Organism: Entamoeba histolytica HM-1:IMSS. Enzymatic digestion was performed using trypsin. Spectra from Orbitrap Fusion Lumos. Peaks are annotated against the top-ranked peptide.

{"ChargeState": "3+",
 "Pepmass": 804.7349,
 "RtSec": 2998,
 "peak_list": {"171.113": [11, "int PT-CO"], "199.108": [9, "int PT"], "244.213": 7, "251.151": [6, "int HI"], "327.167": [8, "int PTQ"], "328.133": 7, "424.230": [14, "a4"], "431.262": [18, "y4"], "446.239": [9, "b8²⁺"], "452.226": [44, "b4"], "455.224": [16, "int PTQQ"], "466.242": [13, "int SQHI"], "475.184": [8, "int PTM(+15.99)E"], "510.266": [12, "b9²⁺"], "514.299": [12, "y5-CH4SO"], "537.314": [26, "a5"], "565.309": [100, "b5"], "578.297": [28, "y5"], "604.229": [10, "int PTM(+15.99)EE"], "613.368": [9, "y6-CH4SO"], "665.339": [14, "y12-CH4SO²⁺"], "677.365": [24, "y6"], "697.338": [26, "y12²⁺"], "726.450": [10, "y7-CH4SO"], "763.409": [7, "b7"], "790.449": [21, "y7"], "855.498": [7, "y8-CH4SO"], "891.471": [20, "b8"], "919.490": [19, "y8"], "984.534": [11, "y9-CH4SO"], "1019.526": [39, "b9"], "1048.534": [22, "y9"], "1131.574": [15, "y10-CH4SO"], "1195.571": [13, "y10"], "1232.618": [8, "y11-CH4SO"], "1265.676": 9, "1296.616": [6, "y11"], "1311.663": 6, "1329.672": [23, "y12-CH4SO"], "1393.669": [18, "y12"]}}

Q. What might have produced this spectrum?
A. VSQHIPTQQPTM(+15.99)EELVM(+15.99)GNIK, probability 0.99

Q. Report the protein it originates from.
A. GTP-binding protein (EHI_031410, C4M4L8), residues 45 to 65; it is shared, with other genes numbering 1.